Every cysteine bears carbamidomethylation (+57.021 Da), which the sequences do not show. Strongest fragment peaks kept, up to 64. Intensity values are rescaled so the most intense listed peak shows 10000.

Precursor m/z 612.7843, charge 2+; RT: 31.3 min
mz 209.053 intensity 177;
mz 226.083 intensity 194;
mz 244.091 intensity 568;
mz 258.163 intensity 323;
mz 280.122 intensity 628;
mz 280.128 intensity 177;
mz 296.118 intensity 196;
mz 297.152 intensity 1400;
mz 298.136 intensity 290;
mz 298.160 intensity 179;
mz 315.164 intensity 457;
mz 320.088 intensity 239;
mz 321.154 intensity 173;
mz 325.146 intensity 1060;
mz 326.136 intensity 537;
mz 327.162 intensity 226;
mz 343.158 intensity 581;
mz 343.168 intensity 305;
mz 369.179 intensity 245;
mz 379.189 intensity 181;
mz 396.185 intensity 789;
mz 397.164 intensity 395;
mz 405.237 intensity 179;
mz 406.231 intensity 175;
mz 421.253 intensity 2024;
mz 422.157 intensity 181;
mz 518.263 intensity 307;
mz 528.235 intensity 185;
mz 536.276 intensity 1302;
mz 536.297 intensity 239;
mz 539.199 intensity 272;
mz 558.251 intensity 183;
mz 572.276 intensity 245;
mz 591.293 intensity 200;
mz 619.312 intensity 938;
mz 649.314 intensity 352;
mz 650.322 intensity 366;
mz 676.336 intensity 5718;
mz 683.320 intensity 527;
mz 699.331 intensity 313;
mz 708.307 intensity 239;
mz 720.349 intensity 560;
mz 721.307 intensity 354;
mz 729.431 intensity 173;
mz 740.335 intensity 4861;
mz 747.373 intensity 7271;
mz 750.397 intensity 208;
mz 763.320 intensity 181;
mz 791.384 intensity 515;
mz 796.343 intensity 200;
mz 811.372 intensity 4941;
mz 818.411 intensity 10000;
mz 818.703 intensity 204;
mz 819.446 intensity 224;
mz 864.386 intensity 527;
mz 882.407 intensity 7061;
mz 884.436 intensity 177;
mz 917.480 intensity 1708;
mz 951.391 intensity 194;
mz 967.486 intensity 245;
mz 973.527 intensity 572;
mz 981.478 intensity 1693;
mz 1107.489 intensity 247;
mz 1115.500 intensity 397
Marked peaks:
* 226.08 = b(2)-H2O
* 244.09 = b(2)
* 315.16 = a(3)
* 320.09 = internal GM[Oxidation]D
* 325.15 = b(3)-H2O
* 326.14 = b(3)-NH3
* 343.16 = b(3)
* 396.19 = b(4)-H2O
* 397.16 = b(4)-NH3
* 421.25 = y(3)
* 518.26 = y(4)-H2O
* 536.28 = y(4)
* 619.31 = y(5)-CH4SO
* 676.34 = y(6)-CH4SO
* 683.32 = y(5)
* 740.34 = y(6)
* 747.37 = y(7)-CH4SO
* 811.37 = y(7)
* 818.41 = y(8)-CH4SO
* 882.41 = y(8)
* 917.48 = y(9)-CH4SO
* 951.39 = b(9)
* 981.48 = y(9)
Suggested sequence: ENVAAGM[Oxidation]DFVR
Confidence: 0.99
Mods: oxidation on M7 | Elemental formula: C51H81N15O18S | Calculated mass: 1223.5605 Da | Share of listed intensity explained: 81% | Bond coverage: 8 of 10 | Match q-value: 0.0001

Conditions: The digesting enzyme was trypsin. The spectra were recorded on timsTOF Pro.